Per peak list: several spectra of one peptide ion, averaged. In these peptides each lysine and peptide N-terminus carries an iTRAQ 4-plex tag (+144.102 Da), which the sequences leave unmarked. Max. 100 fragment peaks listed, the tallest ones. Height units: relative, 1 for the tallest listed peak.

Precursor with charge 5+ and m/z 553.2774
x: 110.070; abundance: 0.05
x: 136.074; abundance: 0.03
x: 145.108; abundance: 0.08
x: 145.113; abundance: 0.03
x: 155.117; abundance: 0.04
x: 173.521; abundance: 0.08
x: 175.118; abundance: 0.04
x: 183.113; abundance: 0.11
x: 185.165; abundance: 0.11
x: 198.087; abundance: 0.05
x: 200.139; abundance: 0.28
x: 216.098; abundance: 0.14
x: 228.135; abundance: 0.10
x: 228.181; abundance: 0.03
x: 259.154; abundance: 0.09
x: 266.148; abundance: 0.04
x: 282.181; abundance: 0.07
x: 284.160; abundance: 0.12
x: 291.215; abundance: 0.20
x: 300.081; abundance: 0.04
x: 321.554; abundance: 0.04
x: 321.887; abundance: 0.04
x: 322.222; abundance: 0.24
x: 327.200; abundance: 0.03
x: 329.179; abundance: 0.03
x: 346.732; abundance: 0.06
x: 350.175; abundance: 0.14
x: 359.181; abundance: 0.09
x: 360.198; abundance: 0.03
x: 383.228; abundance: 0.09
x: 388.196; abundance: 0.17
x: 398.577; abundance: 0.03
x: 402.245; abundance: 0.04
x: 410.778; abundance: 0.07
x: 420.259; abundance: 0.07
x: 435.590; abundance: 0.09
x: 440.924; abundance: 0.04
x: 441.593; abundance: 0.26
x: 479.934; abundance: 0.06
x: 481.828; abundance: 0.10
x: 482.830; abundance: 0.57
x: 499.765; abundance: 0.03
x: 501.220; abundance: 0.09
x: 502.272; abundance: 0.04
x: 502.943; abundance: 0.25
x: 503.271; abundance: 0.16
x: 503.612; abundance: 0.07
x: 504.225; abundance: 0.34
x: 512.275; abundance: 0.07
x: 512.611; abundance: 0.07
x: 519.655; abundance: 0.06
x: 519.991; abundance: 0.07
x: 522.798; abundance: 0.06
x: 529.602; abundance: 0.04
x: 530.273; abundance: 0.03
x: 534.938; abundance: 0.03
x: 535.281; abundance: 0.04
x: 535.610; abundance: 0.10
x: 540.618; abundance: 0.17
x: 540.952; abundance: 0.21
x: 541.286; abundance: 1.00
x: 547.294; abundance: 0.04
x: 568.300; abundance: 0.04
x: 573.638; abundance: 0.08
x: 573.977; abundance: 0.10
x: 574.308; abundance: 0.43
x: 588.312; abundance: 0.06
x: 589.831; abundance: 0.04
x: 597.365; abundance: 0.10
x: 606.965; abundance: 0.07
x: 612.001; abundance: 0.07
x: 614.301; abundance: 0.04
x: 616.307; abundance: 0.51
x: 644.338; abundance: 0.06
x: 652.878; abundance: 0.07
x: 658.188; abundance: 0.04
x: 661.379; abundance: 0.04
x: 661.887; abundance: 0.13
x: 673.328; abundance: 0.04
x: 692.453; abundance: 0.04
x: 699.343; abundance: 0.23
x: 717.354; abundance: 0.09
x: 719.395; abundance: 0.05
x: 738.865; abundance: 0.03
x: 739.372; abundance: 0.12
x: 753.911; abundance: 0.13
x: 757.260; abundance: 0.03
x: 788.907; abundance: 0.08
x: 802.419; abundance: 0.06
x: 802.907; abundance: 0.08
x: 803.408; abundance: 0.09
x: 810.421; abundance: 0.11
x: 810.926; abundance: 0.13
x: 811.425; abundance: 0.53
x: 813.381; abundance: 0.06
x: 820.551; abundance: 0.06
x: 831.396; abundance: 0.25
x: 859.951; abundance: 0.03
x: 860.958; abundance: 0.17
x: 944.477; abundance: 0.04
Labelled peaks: 145.108 [cleaved tag], 259.154 [b(1)], 291.215 [y(1)], 322.222 [y(4)+++], 327.200 [int NLV], 329.179 [int ITN], 346.732 [y(3)++], 360.198 [a(2)], 388.196 [b(2)], 398.577 [y(6)+++], 402.245 [y(2)-H2O], 420.259 [y(2)], 441.593 [y(7)+++], 479.934 [y(8)+++], 482.830 [y(4)++], 502.272 [int NDK], 588.312 [a(4)], 597.365 [y(6)++], 606.965 [y(11)+++], 616.307 [b(4)], 652.878 [y(7)-H2O++], 661.887 [y(7)++], 692.453 [y(3)], 699.343 [b(5)-H2O], 717.354 [b(5)], 719.395 [y(8)++], 753.911 [y(9)-H3PO4++], 802.907 [y(9)++], 803.408 [a(6)], 811.425 [y(10)-H3PO4++], 813.381 [b(6)-H2O], 831.396 [b(6)], 860.958 [y(11)-H3PO4++], 944.477 [b(7)]
What it could be: {"NEDITNLVDS(ph)DENDKKEK": 0.99}
PTMs: phosphorylation on S10

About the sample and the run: The sample originates from Plasmodium falciparum. Note that fragmentation was by HCD.